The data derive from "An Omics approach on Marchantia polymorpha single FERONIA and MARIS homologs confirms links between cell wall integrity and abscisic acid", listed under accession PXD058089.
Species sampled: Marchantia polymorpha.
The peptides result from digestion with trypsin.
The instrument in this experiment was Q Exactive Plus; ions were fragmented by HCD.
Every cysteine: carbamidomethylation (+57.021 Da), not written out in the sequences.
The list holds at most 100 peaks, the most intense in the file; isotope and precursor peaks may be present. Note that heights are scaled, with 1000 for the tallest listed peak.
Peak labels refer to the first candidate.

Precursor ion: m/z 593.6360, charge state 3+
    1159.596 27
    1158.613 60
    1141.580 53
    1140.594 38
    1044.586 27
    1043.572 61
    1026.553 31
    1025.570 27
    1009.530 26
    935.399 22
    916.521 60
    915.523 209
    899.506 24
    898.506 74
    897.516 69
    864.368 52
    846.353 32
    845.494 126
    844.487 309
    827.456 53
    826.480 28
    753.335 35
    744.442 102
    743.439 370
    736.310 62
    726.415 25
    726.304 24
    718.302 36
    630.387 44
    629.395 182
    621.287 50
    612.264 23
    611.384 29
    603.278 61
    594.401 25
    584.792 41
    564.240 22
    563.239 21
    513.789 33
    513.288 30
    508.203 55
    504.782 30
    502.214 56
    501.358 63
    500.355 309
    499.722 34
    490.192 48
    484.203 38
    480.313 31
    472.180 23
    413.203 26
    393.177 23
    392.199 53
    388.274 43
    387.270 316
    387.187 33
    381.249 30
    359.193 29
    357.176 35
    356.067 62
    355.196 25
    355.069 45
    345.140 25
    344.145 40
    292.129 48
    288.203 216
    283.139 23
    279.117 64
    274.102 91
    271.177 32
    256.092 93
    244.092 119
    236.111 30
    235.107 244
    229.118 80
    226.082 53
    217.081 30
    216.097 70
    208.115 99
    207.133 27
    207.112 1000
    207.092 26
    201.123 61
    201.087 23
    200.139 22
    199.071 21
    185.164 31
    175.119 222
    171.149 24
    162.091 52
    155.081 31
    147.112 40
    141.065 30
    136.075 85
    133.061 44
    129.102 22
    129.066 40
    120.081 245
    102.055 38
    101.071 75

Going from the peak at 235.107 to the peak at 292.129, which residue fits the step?
gap=57.022; residue=glycine (G); residue mass=57.021

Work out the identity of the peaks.
101.07: Q immonium | 102.06: E immonium | 120.08: F immonium | 175.12: y1 | 199.07: TD-H2O internal | 201.12: DL-CO internal | 207.11: a2 | 208.12: a2 isotope | 216.10: TN internal | 217.08: TD internal | 229.12: DL internal | 235.11: b2 | 236.11: b2 isotope | 244.09: DQ internal | 256.09: GTD-H2O internal | 271.18: y2-NH3 | 274.10: GTD internal | 288.20: y2 | 292.13: b3 | 344.15: DLD internal | 345.14: TNE internal | 357.18: LDQ internal | 387.19: GTDL internal | 387.27: y3 | 388.27: y3 isotope | 393.18: b4 | 490.19: b5-H2O | 500.36: y4 | 501.36: y4 isotope | 508.20: b5 | 513.29: y9-H2O^2+ | 513.79: y9-H2O^2+ isotope | 603.28: b6-H2O | 611.38: y5-H2O | 621.29: b6 | 629.40: y5 | 718.30: b7-H2O | 726.42: y6-NH3 | 736.31: b7 | 743.44: y6 | 744.44: y6 isotope | 826.48: y7-H2O | 827.46: y7-NH3 | 844.49: y7 | 845.49: y7 isotope | 846.35: b8-H2O | 864.37: b8 | 897.52: y8-H2O | 915.52: y8 | 916.52: y8 isotope | 1025.57: y9-H2O | 1026.55: y9-NH3 | 1140.59: y10-H2O | 1141.58: y10-NH3 | 1158.61: y10

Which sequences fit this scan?
SFGTDLDQATNELVIR - 0.99

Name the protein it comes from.
Glucose-6-phosphate 1-dehydrogenase (AXG93_3893s1350, A0A176WCP8), residues 489 to 504; the same sequence is also encoded elsewhere (other genes: 1).

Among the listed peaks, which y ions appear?
y1, y2, y3, y4, y5, y6, y7, y8 and y10.

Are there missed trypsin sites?
No missed cleavages.

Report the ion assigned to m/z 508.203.
Identity of m/z 508.203: b5 - the first 5 residues (SFGTD), charge 1+.